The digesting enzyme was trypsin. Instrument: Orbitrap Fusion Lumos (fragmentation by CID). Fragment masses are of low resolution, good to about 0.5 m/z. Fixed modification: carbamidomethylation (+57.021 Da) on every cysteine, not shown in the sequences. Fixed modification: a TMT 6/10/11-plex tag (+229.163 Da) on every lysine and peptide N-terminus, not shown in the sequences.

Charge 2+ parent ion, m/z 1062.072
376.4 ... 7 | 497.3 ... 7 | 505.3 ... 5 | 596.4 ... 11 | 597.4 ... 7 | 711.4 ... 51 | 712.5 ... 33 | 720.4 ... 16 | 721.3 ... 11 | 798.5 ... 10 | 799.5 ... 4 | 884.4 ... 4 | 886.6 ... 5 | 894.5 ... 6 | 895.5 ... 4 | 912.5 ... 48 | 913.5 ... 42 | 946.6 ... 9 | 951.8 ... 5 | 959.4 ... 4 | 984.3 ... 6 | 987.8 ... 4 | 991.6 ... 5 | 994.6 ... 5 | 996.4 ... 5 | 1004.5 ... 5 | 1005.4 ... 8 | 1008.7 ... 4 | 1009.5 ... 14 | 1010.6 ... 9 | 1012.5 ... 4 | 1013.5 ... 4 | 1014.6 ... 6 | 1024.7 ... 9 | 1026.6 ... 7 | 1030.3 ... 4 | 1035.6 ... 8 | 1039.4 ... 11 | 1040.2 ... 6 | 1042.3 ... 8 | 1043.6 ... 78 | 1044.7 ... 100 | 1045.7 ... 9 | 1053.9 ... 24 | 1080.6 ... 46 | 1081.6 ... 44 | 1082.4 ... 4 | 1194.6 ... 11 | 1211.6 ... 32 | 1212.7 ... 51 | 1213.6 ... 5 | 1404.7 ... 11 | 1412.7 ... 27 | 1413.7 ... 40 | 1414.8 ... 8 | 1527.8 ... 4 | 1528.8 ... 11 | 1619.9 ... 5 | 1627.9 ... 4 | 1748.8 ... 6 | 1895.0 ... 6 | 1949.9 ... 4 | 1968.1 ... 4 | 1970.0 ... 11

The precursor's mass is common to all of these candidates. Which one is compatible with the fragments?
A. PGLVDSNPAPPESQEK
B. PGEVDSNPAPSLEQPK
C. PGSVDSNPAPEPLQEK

A - PGLVDSNPAPPESQEK.

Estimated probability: 99%
Peaks accounted for:
376.4	y1
505.3	y2
720.4	y4
946.6	y6
1043.6	y7
1211.6	y9
1412.7	y11
1527.8	y12
497.3	b3
596.4	b4
711.4	b5
798.5	b6
912.5	b7
1009.5	b8
1080.6	b9
1026.6	y7-NH3
1194.6	y9-NH3
894.5	b7-H2O
991.6	b8-H2O
884.4	a7
799.5	b6 13C
1010.6	b8 13C